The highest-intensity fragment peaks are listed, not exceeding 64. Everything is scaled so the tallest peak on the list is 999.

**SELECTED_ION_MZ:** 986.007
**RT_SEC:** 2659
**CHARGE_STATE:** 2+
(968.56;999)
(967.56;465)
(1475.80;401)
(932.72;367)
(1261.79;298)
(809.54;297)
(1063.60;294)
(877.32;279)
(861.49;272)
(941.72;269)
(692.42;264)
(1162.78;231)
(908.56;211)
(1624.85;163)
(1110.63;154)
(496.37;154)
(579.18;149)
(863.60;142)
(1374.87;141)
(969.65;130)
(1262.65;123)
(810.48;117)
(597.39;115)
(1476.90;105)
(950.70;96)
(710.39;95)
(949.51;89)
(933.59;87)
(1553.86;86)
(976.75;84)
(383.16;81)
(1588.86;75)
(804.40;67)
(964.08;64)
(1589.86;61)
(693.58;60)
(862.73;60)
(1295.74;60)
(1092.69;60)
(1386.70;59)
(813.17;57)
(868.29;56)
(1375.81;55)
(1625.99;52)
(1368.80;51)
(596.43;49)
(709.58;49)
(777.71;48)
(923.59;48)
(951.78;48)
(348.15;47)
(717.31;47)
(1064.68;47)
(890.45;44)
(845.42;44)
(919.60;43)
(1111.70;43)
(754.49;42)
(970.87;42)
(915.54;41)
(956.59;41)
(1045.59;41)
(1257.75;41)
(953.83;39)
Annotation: y7 at 804.40, y8 at 861.49, y10 at 1063.60, y11 at 1162.78, y12 at 1261.79, y13 at 1374.87, y14 at 1475.80, y15 at 1588.86, y16++ at 863.60, b3 at 383.16, b4 at 496.37, b5 at 597.39, b6 at 710.39, b7 at 809.54, b8 at 908.56, b10 at 1110.63, b12 at 1295.74, b14 at 1553.86, b15 at 1624.85, b16++ at 877.32, b17++ at 941.72, y10-H2O at 1045.59, b6-H2O at 692.42, b8-H2O at 890.45, b10-H2O at 1092.69, b17-H2O++ at 932.72, b6-H2O isotope at 693.58, b7 isotope at 810.48, y10 isotope at 1064.68, b10 isotope at 1111.70, y12 isotope at 1262.65, y13 isotope at 1375.81, y14 isotope at 1476.90, y15 isotope at 1589.86, b15 isotope at 1625.99
Assignment: (+57.02)-TSHITIVVSDGKEEAKEA [60%]; or TSH(+57.02)ITIVVSDGKEEAKEA [5%]
The doubt is over which residue is modified.
Precursor neutral mass: 1969.999 Da

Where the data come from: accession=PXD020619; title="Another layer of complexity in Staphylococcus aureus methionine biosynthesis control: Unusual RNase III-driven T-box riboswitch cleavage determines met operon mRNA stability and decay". The analysed material came from Staphylococcus aureus subsp. aureus str. Newman. Recorded for this sample: strain: Newman; material: cells; medium: chemically defined medium without methionine; treatment: methionine addition after methionine deprivation; dose: 10 mM methionine; time: 60 min after methionine addition; method: Orbitrap Elite, label-free. Digestion was done with trypsin. Precursor fragmentation: CID. Fragment m/z values are accurate only to about 0.5.